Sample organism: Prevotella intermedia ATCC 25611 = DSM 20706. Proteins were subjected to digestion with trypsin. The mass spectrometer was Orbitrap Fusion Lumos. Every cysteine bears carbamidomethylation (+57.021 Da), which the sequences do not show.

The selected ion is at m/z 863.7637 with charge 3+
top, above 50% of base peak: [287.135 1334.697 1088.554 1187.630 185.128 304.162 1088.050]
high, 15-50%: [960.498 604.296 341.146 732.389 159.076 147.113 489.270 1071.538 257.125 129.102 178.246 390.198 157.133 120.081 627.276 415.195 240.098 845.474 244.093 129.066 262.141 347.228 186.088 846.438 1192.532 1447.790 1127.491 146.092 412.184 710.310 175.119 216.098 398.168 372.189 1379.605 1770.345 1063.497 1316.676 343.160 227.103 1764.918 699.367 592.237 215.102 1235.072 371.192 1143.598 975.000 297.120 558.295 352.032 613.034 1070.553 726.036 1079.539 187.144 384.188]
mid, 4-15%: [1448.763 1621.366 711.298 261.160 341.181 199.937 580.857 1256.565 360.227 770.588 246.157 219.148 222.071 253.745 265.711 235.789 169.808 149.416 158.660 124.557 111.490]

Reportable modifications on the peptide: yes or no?
No.

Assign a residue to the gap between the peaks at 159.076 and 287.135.
Difference 128.059, in line with glutamine (Q) (residue mass 128.059).

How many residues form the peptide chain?
The peptide is 23 residues long.

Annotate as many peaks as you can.
120.081: imm(F), 129.102: y1-H2O, 147.113: y1, 159.076: b2, 186.088: int(GQ), 215.102: int(DV), 216.098: int(TN), 227.103: int(PE), 244.093: int(EN), 257.125: int(QQ), 261.160: int(IF), 262.141: y2, 287.135: b3, 341.146: int(PEN), 343.160: int(VQD), 360.227: int(IFV), 372.189: y3-H2O, 390.198: y3, 398.168: b4-NH3, 412.184: int(PENA), 415.195: b4, 489.270: y4, 604.296: y5, 627.276: int(PENATN), 732.389: y6, 845.474: y7, 960.498: y8, 975.000: y17 2+, 1070.553: y9-H2O, 1071.538: y9-NH3, 1079.539: y19-NH3 2+, 1088.050: y19 2+, 1088.554: y9, 1187.630: y10, 1316.676: y11-H2O, 1334.697: y11, 1447.790: y12

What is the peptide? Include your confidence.
1. TGQQPENATNTIFVQDIKDVQDK, probability 0.99

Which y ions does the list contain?
y1, y2, y3, y4, y5, y6, y7, y8, y9, y10, y11, y12, y17 and y19.